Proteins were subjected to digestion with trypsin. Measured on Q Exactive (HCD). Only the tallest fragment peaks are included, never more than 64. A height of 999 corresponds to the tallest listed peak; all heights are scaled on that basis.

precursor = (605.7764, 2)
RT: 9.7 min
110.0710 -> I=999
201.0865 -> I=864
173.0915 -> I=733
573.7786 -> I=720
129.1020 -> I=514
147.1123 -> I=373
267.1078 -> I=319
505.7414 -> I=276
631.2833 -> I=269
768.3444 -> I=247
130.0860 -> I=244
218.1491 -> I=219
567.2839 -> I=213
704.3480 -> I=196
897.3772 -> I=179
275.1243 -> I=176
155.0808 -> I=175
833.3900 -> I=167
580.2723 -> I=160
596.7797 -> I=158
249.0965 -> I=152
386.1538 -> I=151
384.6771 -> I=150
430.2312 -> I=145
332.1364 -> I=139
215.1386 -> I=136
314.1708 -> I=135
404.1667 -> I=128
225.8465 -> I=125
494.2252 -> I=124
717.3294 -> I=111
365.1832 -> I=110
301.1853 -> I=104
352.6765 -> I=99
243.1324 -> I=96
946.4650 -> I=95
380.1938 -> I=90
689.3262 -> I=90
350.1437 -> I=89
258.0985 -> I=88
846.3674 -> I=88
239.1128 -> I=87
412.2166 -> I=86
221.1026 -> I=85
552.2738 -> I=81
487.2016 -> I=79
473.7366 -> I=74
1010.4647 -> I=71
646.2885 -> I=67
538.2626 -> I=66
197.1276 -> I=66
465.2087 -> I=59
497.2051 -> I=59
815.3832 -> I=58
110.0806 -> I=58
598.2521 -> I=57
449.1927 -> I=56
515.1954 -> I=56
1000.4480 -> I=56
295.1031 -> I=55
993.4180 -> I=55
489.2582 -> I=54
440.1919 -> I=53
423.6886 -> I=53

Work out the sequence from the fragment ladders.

Precursor m/z 605.7764 at 2+ works out to 1209.538 Da neutral mass.

y series, C-terminal end first, starting from the mass of water plus a proton (19.018):
y1 147.1123: +128.0945 = K
y2 218.1491: +71.0368 = A
y3 365.1832: +147.0341 = M(+15.99)
y4 494.2252: +129.0420 = E
y5 631.2833: +137.0581 = H
y6 768.3444: +137.0611 = H
y7 897.3772: +129.0328 = E
y8 1010.4647: +113.0875 = L/I
Taking the last y ion from MH+ leaves 200.08 = possibly A + E

b series, read from the N-terminus, beginning at a proton (1.007):
b2 201.0865: +200.0792 = possibly A + E
b3 314.1708: +113.0843 = L/I
b5 580.2723: +266.1015 = possibly E + H
b6 717.3294: +137.0571 = H
b7 846.3674: +129.0380 = E
b8 993.4180: +147.0506 = M(+15.99)
What remains between the final b ion and the whole peptide (MH+, less water)? 199.12 = possibly A + K

So far the sequence reads {200.0792}LEHHEM[+15.9949]AK, with masses in place of the unread parts. Mass does not tell L from I, so L stands for either.

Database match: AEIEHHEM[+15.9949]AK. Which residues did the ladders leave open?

AE accounts for the 200.0792 gap (calc. 200.080).
The whole peptide comes to 1209.545 Da, against 1209.538 measured.

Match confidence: confident
Peak annotations: 110.0710: imm H, 129.1020: y1-H2O, 130.0860: y1-NH3, 147.1123: y1, 173.0915: a2, 201.0865: b2, 215.1386: internal-EI-CO, 218.1491: y2, 239.1128: internal-EH-CO, 243.1324: internal-EI, 249.0965: internal-EH-H2O, 267.1078: internal-EH, 275.1243: internal-HH, 301.1853: y3-CH4SO, 314.1708: b3, 352.6765: y6-CH4SO²⁺, 365.1832: y3, 380.1938: internal-IEH, 384.6771: y6²⁺, 386.1538: internal-EHH-H2O, 404.1667: internal-EHH, 423.6886: b7²⁺, 430.2312: y4-CH4SO, 440.1919: y7-H2O²⁺, 449.1927: y7²⁺, 473.7366: y8-CH4SO²⁺, 494.2252: y4, 497.2051: b8²⁺, 505.7414: y8²⁺, 552.2738: a5, 567.2839: y5-CH4SO, 573.7786: p-CH4SO²⁺, 580.2723: b5, 596.7797: p-H2O²⁺, 631.2833: y5, 704.3480: y6-CH4SO, 717.3294: b6, 768.3444: y6, 833.3900: y7-CH4SO, 846.3674: b7, 897.3772: y7, 946.4650: y8-CH4SO, 993.4180: b8, 1000.4480: b9-CH4SO, 1010.4647: y8